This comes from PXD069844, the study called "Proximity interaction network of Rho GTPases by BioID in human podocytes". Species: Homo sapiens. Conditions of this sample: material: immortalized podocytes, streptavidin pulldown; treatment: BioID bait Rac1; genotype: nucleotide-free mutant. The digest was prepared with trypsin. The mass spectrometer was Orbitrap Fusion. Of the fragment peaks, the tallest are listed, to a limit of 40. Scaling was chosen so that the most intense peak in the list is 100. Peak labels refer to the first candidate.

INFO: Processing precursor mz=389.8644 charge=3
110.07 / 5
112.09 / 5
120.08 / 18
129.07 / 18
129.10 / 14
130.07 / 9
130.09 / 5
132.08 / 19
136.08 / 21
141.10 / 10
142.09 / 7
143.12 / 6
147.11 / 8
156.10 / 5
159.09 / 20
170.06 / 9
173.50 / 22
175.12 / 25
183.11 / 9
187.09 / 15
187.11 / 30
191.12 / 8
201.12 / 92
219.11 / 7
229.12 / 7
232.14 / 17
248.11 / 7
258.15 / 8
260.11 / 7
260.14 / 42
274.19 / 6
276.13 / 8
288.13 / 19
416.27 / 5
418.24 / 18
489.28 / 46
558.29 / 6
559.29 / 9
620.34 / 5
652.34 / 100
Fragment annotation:
mz,ion
112.09,immonium R-NH3
136.08,immonium Y
159.09,immonium W
175.12,y1+
201.12,a2+
229.12,b2+
232.14,y2+
258.15,internal AK(cm)
260.14,internal TW-CO
288.13,internal TW
418.24,y3+
489.28,y4+
652.34,y5+
Likeliest peptide: DLTWYAK(cm)GR
Confidence: 0.75
Observed mass: 1166.571 Da